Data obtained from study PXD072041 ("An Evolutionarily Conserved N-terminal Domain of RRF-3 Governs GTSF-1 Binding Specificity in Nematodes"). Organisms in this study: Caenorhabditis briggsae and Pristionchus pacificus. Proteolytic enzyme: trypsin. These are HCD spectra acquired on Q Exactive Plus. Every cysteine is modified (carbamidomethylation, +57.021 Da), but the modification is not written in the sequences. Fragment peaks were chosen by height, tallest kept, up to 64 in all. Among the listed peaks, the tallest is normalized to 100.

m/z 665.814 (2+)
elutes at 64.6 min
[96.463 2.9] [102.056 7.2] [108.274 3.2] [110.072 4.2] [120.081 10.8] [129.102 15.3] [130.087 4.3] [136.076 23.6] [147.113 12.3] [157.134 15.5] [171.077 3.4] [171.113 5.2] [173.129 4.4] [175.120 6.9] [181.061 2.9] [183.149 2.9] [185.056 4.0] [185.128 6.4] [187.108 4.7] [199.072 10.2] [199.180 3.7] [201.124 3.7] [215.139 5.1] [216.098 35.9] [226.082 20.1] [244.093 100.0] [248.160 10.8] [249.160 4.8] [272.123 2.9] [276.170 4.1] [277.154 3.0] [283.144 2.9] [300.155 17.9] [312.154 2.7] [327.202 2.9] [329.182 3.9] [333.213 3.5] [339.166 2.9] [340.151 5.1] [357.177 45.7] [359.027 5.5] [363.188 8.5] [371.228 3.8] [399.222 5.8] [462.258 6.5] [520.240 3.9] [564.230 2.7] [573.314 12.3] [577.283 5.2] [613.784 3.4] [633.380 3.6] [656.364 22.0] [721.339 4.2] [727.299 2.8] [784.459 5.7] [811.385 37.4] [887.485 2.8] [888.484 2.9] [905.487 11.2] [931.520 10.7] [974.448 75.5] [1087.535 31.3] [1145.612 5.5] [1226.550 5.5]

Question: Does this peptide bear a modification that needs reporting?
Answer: The answer is no.

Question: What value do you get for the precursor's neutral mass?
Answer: Result 1329.613 Da; calc: (m/z − 1.00728) × 2.

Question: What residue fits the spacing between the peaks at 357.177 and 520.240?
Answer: Gap: 163.063 | Match: tyrosine (Y) | Residue mass: 163.063

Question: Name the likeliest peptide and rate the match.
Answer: {"NEIYFSDVDTK": "firm, 99%"}

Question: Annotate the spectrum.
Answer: b2 = 244.093 | y8 = 974.448 | b3 = 357.177 | y7 = 811.385 | a2 = 216.098 | y9 = 1087.535 | Imm-Y = 136.076 | b2-H2O = 226.082 | y1-H2O = 129.102 | y1 = 147.113 | Imm-F = 120.081 | y2 = 248.160 | y3 = 363.188 | Imm-E = 102.056 | y4 = 462.258 | y5 = 577.283 | b3-NH3 = 340.151 | int(IY-CO) = 249.160 | y1-NH3 = 130.087 | a3 = 329.182 | b4 = 520.240 | int(IY) = 277.154 | b3-H2O = 339.166

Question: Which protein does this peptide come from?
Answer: Rme-2 (WBGene00109458, A0A2A6BAV3, Pristionchus pacificus), residues 604 to 614.

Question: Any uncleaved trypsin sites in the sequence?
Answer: No, none.

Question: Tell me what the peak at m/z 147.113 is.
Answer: Ion y1 is the peak at m/z 147.113: the last residue (K), charge 1+.